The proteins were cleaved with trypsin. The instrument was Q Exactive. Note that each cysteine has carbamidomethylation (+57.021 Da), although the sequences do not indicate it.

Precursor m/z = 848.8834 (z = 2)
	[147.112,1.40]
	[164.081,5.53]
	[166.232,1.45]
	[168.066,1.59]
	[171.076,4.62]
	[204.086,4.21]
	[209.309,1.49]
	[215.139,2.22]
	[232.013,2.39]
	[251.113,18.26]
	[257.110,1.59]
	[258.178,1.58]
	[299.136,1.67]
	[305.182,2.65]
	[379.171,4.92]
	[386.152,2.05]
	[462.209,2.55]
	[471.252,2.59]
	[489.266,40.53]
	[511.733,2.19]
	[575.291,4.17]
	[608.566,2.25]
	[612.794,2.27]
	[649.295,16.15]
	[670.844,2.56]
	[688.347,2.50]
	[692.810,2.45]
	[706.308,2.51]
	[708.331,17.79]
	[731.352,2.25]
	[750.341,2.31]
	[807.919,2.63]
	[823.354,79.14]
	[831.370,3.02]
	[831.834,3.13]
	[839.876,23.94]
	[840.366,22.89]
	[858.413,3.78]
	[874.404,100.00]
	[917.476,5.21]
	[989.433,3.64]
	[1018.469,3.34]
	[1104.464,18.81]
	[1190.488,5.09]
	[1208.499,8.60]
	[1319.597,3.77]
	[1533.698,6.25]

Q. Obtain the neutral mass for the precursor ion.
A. Mass (neutral) 1695.752 Da, computed as (m/z − 1.00728) × 2.

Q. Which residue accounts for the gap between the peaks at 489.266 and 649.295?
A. For a gap of 160.029, the match is cysteine (C) with carbamidomethylation, with residue mass 160.031.

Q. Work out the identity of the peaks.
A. y1 +K = 147.112 | y3 +GT = 305.182 | y5 +PS = 489.266 | y6 +C = 649.295 | y8 +PQ = 874.404 | y9 +D = 989.433 | y10 +D = 1104.464 | y14 = 1533.698 | b1 +(+26)-H = 164.081 | b2 +S = 251.113 | b3 +Q = 379.171 | b6 +TID = 708.331 | b7 +D = 823.354 | b10 +PQC = 1208.499 | y5-18 = 471.252 | b4-18 = 462.209 | b5-18 = 575.291 | b10-18 = 1190.488 | precursor-18(2+) = 839.876 | precursor-17(2+) = 840.366 | int. TI = 215.139

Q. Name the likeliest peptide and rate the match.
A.
#1 (+26)-HSQTIDDPQCPSGTK 0.85

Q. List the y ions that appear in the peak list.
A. y1, y3, y5, y6, y8, y9, y10 and y14.

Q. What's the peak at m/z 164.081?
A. The peak at m/z 164.081 is the ion b1, which here means the first residue (H), charge 1+.

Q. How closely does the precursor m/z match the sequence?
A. The calculated m/z equals 848.8834; accordingly, the error equals 0.0 ppm.